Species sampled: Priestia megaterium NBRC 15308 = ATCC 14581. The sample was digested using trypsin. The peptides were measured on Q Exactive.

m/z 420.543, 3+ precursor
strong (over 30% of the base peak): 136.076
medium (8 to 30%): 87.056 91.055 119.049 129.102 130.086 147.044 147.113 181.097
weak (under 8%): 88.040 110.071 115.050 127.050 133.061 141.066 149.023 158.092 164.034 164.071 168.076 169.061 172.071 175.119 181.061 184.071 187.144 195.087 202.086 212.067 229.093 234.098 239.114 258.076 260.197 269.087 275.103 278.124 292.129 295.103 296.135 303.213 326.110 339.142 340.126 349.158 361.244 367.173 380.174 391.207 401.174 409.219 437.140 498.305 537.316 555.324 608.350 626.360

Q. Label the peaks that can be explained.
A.
147.113,y1
260.197,y2
361.244,y3
498.305,y4
555.324,y5
626.360,y6
292.129,b2
129.102,y1-H2O
130.086,y1-NH3
537.316,y5-H2O
608.350,y6-H2O
275.103,b2-NH3
115.050,int(GG)
172.071,int(GN)
195.087,int(GH)
229.093,int(NN)
239.114,int(HT)
278.124,int(GHT-H2O)
296.135,int(GHT)
367.173,int(AGHT)
409.219,int(GHTI)
87.056,N immonium
110.071,H immonium
136.076,Y immonium

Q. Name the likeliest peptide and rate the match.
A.
#1 YQGGNNAGHTIK, 99%

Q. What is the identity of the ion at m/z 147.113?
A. What appears at m/z 147.113 is y1, namely the last residue (K), charge 1+.

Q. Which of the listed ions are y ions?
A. y1, y2, y3, y4, y5 and y6.